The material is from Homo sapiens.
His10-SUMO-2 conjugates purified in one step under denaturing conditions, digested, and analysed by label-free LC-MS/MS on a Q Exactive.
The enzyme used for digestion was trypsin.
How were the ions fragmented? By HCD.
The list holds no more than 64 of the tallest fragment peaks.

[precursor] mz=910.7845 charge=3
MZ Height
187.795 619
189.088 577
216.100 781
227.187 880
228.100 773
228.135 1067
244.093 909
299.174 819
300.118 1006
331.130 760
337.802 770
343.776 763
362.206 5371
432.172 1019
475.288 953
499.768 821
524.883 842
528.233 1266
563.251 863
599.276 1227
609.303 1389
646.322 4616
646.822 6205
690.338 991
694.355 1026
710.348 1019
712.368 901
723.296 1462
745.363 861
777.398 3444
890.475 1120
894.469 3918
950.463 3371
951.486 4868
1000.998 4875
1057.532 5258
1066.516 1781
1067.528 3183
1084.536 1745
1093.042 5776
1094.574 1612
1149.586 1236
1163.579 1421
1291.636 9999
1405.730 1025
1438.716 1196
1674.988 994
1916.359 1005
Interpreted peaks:
- 189.09: b2
- 216.10: int(SQ)
- 228.14: int(NL)
- 244.09: int(EN)
- 299.17: int(NLA)
- 300.12: b3-18
- 362.21: y3
- 432.17: b4
- 475.29: y4
- 528.23: b5-17
- 599.28: b6-17
- 646.32: y12^2+
- 646.82: y12^2+ 13C
- 694.36: y13-17^2+
- 894.47: y8
- 950.46: y18^2+
- 951.49: y9
- 1001.00: y19^2+
- 1057.53: y20^2+
- 1066.52: y10
- 1067.53: y10 13C
- 1084.54: b11-17
- 1093.04: y21^2+
- 1149.59: y22^2+
- 1291.64: y12
- 1438.72: b14
Sequences that fit:
- TSENLALTGVDHSLPQDGSNAFISQK selected as M+1	0.90
Elemental formula: C116H185N33O43
Calculated monoisotopic mass: 2728.3304 Da
Matched intensity: 75%
Bonds covered: 12 of 25
Protein match: Cyclin-T1 (CCNT1, O60563)